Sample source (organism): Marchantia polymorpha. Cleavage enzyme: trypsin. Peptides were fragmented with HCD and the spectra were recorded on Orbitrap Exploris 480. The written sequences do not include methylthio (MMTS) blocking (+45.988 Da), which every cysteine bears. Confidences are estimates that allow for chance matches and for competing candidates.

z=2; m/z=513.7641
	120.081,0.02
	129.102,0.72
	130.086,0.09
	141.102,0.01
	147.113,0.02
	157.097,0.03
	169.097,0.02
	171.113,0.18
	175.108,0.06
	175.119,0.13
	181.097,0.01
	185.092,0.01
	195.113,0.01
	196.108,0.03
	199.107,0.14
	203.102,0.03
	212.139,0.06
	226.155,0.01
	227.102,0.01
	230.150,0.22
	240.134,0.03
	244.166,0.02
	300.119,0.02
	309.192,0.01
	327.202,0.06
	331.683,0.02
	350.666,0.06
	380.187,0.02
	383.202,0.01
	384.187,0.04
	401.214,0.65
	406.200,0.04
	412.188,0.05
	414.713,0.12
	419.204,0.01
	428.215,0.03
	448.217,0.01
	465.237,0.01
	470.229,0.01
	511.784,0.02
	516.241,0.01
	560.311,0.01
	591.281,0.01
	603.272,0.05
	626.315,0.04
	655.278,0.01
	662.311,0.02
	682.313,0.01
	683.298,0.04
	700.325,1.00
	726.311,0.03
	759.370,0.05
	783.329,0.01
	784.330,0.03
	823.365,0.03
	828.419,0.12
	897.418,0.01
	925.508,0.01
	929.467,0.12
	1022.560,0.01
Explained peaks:
- int. PS-CO, 157.10
- a2, 171.11
- y1, 175.12
- b2-H2O, 181.10
- int. PS, 185.09
- b2, 199.11
- int. TK-H2O, 212.14
- int. KP, 226.16
- int. PE, 227.10
- int. TK, 230.15
- int. PSD, 300.12
- b3-H2O, 309.19
- b3, 327.20
- y6++, 350.67
- y3-H2O, 383.20
- y3-NH3, 384.19
- y3, 401.21
- y7-NH3++, 406.20
- y7++, 414.71
- int. KPSD, 428.22
- y8++, 465.24
- y4, 516.24
- y5, 603.27
- b6, 626.32
- y6-H2O, 682.31
- y6-NH3, 683.30
- y6, 700.33
- y7, 828.42
- y8, 929.47
Possible sequences:
- PTKPSDPER [near certain]
Elemental formula: C43H71N13O16
Explained intensity: 69%
Bonds covered: 7 of 8
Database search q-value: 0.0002
Precursor neutral mass: 1025.514 Da